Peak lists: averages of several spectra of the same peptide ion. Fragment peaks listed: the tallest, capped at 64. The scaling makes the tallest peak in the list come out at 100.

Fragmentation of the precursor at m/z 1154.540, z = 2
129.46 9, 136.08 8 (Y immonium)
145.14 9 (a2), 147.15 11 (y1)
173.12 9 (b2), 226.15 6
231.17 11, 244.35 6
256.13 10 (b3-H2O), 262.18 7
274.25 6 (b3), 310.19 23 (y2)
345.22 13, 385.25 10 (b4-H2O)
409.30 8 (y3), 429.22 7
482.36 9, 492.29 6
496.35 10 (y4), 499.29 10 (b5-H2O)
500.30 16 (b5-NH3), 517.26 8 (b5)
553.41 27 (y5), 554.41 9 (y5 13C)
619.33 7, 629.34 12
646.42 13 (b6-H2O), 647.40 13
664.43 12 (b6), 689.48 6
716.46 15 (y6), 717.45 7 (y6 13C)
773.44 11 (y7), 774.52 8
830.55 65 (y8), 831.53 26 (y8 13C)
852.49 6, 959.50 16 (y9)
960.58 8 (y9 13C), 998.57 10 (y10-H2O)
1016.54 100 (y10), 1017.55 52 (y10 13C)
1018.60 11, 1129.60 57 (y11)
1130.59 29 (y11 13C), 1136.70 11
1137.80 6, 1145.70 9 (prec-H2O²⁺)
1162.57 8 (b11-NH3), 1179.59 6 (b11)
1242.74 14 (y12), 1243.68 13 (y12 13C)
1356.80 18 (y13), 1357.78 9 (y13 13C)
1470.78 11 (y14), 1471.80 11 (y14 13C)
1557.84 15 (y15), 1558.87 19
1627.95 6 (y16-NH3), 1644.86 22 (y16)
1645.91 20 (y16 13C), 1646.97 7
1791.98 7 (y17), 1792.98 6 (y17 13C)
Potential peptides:
1. TATENFSSNNLLGEGGYGSVYK 99%
PTMs: none | Formula: C100H150N26O37 | Calculated mass: 2307.0655 Da | Explained intensity: 81% | Bond coverage: 19 of 21 | Order taken from the database: T1-A2, E4-N5

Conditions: The specimen is from Zea mays. Precursor fragmentation: HCD. Fragment m/z values are accurate only to about 0.5.